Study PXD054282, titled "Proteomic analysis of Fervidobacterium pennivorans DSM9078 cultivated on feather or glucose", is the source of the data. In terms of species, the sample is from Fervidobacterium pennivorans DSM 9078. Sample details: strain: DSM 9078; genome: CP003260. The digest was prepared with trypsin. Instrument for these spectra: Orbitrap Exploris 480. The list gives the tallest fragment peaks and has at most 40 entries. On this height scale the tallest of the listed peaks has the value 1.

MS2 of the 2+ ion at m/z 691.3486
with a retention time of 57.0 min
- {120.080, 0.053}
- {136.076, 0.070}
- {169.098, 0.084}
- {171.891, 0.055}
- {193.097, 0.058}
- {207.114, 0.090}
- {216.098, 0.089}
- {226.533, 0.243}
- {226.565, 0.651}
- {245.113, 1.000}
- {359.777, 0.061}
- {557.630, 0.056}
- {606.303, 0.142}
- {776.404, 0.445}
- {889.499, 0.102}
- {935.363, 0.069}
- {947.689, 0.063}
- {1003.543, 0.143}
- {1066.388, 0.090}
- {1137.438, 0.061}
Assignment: SAGYNIGLAVTC[Carbamidomethyl]R (0.90)
Modifications: carbamidomethylation on C12
Mass error: +0.5 ppm
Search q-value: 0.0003
Taxon: Fervidobacterium pennivorans
Observed mass: 1380.683 Da
What each peak is: 776.404 = b8, 1003.543 = y9, 606.303 = y5, 889.499 = y8, 216.098 = b3, 136.076 = imm(Y)